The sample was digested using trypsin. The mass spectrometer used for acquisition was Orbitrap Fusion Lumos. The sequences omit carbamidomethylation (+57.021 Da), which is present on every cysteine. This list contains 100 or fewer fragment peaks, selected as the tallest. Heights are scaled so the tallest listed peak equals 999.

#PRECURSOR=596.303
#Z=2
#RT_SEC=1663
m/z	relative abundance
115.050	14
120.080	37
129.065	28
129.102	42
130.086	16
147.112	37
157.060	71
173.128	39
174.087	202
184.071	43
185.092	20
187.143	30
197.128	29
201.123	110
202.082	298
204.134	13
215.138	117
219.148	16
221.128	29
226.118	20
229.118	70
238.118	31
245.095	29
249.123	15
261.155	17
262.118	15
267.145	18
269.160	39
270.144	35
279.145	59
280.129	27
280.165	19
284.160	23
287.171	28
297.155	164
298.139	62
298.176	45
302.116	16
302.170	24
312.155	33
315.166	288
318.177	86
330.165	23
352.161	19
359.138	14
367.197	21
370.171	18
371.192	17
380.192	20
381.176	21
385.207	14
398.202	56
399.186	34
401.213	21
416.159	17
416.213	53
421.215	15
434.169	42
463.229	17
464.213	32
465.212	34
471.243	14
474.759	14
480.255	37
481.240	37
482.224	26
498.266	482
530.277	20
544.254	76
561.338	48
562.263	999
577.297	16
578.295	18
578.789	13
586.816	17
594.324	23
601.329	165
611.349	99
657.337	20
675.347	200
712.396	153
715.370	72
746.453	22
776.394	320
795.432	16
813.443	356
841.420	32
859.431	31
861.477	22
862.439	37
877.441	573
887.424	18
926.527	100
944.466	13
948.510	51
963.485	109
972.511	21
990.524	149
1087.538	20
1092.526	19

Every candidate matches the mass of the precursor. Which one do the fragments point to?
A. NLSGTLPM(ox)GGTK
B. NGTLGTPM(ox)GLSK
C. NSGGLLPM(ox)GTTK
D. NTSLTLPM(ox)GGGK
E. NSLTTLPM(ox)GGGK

Result: E, NSLTTLPM(ox)GGGK.

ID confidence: secure
Peak assignments:
115.050: int GG
129.102: y1-H2O+
130.086: y1-NH3+
147.112: y1+
173.128: int SL-CO
174.087: a2+
184.071: b2-H2O+
187.143: int LT-CO
197.128: int LT-H2O
201.123: int SL
202.082: b2+
204.134: y2+
215.138: int LT
245.095: int PM(ox)
261.155: y3+
284.160: int SLT-H2O
287.171: a3+
297.155: b3-H2O+
298.139: b3-NH3+
302.116: int PM(ox)G
302.170: int SLT
315.166: b3+
318.177: y4+
359.138: int PM(ox)GG
380.192: y8-NH3++
398.202: b4-H2O+
399.186: b4-NH3+
401.213: y5-CH4SO+
416.159: int PM(ox)GGG
416.213: b4+
465.212: y5+
498.266: y6-CH4SO+
530.277: y11-H2O++
562.263: y6+
611.349: y7-CH4SO+
675.347: y7+
712.396: y8-CH4SO+
776.394: y8+
813.443: y9-CH4SO+
859.431: y9-H2O+
877.441: y9+
926.527: y10-CH4SO+
972.511: y10-H2O+
990.524: y10+